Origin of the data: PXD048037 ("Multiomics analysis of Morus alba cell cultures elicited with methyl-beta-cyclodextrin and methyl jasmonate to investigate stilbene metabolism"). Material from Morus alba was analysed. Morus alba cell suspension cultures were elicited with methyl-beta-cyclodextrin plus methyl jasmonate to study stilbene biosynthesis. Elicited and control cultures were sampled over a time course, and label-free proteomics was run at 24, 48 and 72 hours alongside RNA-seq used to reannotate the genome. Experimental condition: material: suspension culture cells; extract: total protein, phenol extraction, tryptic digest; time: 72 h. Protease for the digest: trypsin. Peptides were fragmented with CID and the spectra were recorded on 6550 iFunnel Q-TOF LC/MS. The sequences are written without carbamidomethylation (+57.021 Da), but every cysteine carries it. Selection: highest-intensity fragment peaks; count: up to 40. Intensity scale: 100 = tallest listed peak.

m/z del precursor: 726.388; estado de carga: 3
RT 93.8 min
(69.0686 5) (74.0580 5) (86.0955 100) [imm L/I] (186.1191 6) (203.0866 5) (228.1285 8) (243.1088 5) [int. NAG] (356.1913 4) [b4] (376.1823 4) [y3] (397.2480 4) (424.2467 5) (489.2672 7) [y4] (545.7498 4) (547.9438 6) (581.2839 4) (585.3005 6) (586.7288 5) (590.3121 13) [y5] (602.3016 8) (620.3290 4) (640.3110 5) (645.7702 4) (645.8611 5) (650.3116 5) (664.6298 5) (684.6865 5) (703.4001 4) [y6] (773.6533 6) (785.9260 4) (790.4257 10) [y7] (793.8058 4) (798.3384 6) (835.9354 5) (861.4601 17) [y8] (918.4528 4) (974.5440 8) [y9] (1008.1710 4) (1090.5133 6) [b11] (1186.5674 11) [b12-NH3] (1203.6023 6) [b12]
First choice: LNAGLSFSNADLIASLTLNDK (90%)
PTMs: none | Theoretical neutral mass: 2176.1376 Da | Protein match: Mitochondrial outer membrane protein porin of 34 kDa (L484_001516, W9QZM5) | Location: 158-178 | Neutral mass: 2176.142 Da